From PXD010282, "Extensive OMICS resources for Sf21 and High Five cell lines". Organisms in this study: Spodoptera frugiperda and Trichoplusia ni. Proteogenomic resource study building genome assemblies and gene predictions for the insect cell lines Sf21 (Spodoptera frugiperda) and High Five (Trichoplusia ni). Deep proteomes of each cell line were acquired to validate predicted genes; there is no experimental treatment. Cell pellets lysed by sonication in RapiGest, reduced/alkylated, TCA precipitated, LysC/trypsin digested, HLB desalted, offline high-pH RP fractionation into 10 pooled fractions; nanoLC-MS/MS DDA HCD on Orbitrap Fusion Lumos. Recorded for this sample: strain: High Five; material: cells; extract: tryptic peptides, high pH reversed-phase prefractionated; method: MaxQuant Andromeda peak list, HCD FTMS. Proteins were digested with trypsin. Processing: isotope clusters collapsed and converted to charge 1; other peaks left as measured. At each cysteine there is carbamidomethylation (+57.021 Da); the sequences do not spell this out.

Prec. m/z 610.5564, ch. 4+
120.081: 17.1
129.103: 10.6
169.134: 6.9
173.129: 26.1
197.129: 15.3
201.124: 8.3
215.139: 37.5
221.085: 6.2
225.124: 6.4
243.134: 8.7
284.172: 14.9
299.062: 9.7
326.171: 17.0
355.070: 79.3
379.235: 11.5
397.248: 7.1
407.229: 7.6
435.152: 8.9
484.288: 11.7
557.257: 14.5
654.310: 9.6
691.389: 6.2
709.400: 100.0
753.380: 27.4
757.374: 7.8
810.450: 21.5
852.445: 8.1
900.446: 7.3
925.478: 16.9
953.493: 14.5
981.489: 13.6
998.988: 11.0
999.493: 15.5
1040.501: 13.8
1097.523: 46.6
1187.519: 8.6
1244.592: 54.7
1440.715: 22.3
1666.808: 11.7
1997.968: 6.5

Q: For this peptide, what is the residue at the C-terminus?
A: K, that is, lysine.

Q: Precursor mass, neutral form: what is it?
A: That works out to 2438.196 Da: (m/z − 1.00728) × 4.

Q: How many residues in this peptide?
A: The peptide is 22 residues long.

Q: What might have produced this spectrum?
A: ELTVSDKPEPVFGDDTPQSIHK
Conf.: 0.99

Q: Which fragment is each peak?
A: 120.08 is immonium F, 129.10 is y1-H2O, 169.13 is PV-CO internal, 173.13 is TV-CO internal, 197.13 is PV internal, 201.12 is TV internal, 215.14 is a2, 225.12 is b2-H2O, 243.13 is b2, 284.17 is y2, 326.17 is b3-H2O, 435.15 is FGDD internal, 484.29 is y4, 691.39 is y6-H2O, 709.40 is y6, 810.45 is y7, 852.45 is b8-H2O, 925.48 is y8, 981.49 is b9-H2O, 998.99 is y18(2+), 999.49 is b9, 1040.50 is y9, 1097.52 is y10, 1244.59 is y11, 1440.72 is y13, 1666.81 is y15